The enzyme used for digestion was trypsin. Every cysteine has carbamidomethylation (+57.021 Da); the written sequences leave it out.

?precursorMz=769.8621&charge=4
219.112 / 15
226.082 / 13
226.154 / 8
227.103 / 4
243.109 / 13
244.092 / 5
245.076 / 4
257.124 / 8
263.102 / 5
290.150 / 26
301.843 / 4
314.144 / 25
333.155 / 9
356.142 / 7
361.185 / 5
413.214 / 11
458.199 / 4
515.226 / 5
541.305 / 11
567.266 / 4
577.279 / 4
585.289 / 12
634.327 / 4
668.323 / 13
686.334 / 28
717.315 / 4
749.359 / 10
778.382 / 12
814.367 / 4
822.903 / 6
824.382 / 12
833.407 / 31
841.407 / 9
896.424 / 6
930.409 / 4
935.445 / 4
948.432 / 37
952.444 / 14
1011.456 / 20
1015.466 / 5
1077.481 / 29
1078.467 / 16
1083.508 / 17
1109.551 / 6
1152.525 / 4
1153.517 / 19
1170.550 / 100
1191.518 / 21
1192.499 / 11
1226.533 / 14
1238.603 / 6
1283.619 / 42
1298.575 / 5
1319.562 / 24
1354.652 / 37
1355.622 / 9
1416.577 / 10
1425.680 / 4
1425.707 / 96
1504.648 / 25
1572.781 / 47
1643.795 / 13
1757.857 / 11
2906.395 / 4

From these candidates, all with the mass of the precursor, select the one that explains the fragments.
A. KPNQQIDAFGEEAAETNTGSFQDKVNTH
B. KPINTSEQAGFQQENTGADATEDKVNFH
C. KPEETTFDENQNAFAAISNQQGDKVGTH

C; KPEETTFDENQNAFAAISNQQGDKVGTH.

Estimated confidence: 99%
Peak assignments: [(257.12, "y2+"), (314.14, "y3+"), (413.21, "y4+"), (541.31, "y5+"), (841.41, "y8+"), (1083.51, "y10+"), (1170.55, "y11+"), (1283.62, "y12+"), (1354.65, "y13+"), (1425.71, "y14+"), (1572.78, "y15+"), (1643.80, "y16+"), (1757.86, "y17+"), (226.15, "b2+"), (585.29, "b5+"), (686.33, "b6+"), (833.41, "b7+"), (948.43, "b8+"), (1077.48, "b9+"), (1191.52, "b10+"), (1319.56, "b11+"), (717.32, "b12++"), (1504.65, "b13+"), (824.38, "y8-NH3+"), (952.44, "y9-NH3+"), (1152.53, "y11-H2O+"), (1153.52, "y11-NH3+"), (778.38, "y15-NH3++"), (567.27, "b5-H2O+"), (668.32, "b6-H2O+"), (930.41, "b8-H2O+"), (1416.58, "b12-NH3+"), (219.11, "internal AF"), (226.08, "internal EN-H2O"), (227.10, "internal PE"), (243.11, "internal NQ"), (244.09, "internal EN"), (245.08, "internal DE"), (263.10, "internal FD"), (290.15, "internal AFA"), (333.16, "internal NAF"), (356.14, "internal PEE"), (361.19, "internal AFAA"), (458.20, "internal SNQQ")]